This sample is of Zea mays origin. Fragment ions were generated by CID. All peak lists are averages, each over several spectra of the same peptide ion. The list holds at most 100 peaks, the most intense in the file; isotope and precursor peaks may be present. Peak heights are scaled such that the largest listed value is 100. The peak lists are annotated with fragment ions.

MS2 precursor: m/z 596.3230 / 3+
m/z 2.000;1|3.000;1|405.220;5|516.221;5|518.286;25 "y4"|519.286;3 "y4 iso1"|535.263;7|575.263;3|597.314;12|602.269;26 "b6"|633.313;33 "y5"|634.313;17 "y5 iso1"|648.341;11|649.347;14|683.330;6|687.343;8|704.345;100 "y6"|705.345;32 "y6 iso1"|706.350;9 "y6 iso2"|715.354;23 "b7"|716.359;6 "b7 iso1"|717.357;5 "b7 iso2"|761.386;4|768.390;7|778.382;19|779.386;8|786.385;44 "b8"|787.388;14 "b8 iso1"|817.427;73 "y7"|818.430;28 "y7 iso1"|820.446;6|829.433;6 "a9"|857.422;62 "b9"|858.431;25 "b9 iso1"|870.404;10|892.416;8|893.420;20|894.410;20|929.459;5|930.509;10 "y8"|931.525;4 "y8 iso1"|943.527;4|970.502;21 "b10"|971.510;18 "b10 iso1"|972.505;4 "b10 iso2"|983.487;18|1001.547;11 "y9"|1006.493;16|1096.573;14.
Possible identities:
1) KADSEALAALLADETLR | 99%
Calculated monoisotopic mass: 1785.9472 Da; Explained intensity: 72%; Backbone bonds with an ion: 8 of 16; Order taken from the database: K1-A6, E14-R17